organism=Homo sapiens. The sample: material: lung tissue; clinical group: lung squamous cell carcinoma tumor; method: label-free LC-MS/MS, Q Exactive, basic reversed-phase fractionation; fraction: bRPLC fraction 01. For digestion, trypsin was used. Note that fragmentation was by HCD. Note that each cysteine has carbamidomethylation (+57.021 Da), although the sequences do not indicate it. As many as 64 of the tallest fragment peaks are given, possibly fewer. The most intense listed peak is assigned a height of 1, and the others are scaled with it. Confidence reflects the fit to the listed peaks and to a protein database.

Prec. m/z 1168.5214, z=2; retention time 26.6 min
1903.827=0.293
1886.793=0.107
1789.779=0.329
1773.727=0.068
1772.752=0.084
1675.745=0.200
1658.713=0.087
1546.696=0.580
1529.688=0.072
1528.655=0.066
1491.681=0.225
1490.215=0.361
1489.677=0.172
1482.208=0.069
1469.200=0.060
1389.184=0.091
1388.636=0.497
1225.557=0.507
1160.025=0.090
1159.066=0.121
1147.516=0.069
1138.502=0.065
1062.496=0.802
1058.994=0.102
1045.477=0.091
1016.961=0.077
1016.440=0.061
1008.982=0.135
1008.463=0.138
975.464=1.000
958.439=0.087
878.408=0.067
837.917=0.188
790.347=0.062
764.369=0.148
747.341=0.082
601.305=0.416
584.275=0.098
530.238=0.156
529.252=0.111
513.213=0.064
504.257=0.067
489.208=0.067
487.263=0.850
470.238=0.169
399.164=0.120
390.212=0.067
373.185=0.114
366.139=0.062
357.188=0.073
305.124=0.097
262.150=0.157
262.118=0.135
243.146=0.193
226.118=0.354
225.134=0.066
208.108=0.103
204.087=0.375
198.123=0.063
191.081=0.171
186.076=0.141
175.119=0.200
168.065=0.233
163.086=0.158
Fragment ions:
y1	175.119
y2	262.150
y3	390.212
y4	487.263
y5	601.305
y6	764.369
y7	878.408
y8	975.464
y9	1062.496
y10	1225.557
y11	1388.636
y12	1489.677
y13	1546.696
y14	1675.745
y15	1789.779
y16	1903.827
b1	191.081
b2	305.124
b6	790.347
y3-NH3	373.185
y4-NH3	470.238
y5-NH3	584.275
y6-NH3	747.341
y8-NH3	958.439
y9-NH3	1045.477
y13-NH3	1529.688
y14-NH3	1658.713
y15-NH3	1772.752
y16-NH3	1886.793
b4-H2O	529.252
b4-NH3	530.238
a1	163.086
PQ-CO internal	198.123
PQ internal	226.118
NK internal	243.146
NKN internal	357.188
PNYN internal	489.208
Best match: [Carbamyl]-FNKNNEGTYYSPNYNPQSR (0.99)
Formula: C101H142N30O35; Calculated mass: 2335.0254 Da; Share of listed intensity explained: 72%; Bond coverage: 18 of 18; Protein's organism: Homo sapiens; Order not shown by the fragments: none